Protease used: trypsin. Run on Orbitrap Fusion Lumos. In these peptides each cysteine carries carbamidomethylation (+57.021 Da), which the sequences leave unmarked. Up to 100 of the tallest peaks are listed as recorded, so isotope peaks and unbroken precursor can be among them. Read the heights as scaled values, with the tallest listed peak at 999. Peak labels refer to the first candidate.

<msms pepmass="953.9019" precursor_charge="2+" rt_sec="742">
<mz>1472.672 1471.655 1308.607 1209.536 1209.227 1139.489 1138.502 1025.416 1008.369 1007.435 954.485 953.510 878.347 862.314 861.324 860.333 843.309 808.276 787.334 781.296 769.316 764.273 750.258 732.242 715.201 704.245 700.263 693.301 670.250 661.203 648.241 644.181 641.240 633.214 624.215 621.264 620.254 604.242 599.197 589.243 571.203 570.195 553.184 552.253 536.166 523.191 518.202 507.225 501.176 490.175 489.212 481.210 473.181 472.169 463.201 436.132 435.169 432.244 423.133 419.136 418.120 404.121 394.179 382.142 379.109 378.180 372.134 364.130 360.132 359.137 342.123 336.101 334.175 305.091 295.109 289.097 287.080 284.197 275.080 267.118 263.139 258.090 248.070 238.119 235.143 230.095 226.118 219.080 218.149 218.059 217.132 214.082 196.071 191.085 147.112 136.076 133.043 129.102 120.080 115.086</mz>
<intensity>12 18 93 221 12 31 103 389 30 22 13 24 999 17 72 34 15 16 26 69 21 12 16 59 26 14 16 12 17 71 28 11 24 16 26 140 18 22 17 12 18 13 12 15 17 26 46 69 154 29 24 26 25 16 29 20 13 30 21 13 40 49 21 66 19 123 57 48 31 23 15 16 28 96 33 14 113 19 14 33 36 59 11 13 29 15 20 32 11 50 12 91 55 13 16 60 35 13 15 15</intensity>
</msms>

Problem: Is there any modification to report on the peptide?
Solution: Nope.

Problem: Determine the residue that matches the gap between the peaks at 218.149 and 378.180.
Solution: The step is 160.031; cysteine (C) with carbamidomethylation has residue mass 160.031 and matches it.

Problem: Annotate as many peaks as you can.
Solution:
* 147.112 = y1 +K
* 218.149 = y2 +A
* 378.180 = y3 +C
* 507.225 = y4 +E
* 621.264 = y5 +N
* 781.296 = y6 +C
* 878.347 = y7 +P
* 1025.416 = y8 +F
* 1138.502 = y9 +L
* 1209.536 = y10 +A
* 1308.607 = y11 +V
* 218.059 = b2 +GC
* 305.091 = b3 +S
* 436.132 = b4 +M
* 599.197 = b5 +Y
* 129.102 = y1-H2O
* 489.212 = y4-H2O
* 604.242 = y5-NH3
* 764.273 = y6-NH3
* 860.333 = y7-H2O
* 861.324 = y7-NH3
* 287.080 = b3-H2O
* 418.120 = b4-H2O
* 571.203 = a5
* 191.085 = SM-CO internal
* 219.080 = SM internal
* 230.095 = PC-CO internal
* 235.143 = YV-CO internal
* 248.070 = CS internal
* 258.090 = PC internal
* 263.139 = YV internal
* 267.118 = MY-CO internal
* 275.080 = CN internal
* 284.197 = VAL internal
* 295.109 = MY internal
* 334.175 = YVA internal
* 364.130 = SMY-H2O internal
* 372.134 = PCN internal
* 379.109 = CSM internal
* 382.142 = SMY internal
* 394.179 = MYV internal
* 404.121 = CNE internal
* 481.210 = SMYV internal
* 501.176 = PCNE internal
* 661.203 = PCNEC internal
* 732.242 = PCNECA internal
* 120.080 = imm F
* 133.043 = imm C(cam)
* 136.076 = imm Y

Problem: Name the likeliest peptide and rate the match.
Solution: GCSMYVALFPCNECAK (confidence 0.99)

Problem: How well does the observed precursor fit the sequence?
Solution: We calculate m/z 953.9014, so the error is +0.6 ppm.

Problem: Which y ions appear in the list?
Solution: y1, y2, y3, y4, y5, y6, y7, y8, y9, y10 and y11.

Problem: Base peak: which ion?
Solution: Ion: y7. m/z: 878.347. Corresponds to the last 7 residues (PCNECAK), charge 1+.